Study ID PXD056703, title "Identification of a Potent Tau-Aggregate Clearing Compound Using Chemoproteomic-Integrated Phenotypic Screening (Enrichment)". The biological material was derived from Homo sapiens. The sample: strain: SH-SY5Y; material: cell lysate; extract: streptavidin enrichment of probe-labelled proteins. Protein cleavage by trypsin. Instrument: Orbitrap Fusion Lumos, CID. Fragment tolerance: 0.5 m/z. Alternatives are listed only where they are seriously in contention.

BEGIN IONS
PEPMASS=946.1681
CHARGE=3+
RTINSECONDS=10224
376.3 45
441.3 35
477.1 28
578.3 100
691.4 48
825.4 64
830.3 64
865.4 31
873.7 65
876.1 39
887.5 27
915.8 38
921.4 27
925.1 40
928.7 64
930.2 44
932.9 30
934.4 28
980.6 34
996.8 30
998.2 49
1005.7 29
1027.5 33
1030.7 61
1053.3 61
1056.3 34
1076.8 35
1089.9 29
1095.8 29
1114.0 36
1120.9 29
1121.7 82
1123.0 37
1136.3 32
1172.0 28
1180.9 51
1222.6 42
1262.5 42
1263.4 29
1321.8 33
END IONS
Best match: ISIPVDISDSDMMLNIINSSITTK(tmt)
Assignment confidence: 90%
Modifications: a TMT 6/10/11-plex tag on K24; Molecular formula: C119[13C]4H211N28[15N]O42S2; Explained intensity: 30%; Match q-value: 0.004; From protein: T-complex protein 1 subunit gamma (CCT3, P49368); Precursor neutral mass: 2835.482 Da; Stretches of unproven order: I1-I3, P4-S8, D9-S10, D11-N18
Explained peaks:
376.3 y1
477.1 y2
578.3 y3
691.4 y4
825.4 b8
865.4 y6
1027.5 b10
1120.9 b21-H2O^2+
1172.0 b22-H2O^2+ or b22-NH3^2+
1180.9 b22^2+
1262.5 y21^2+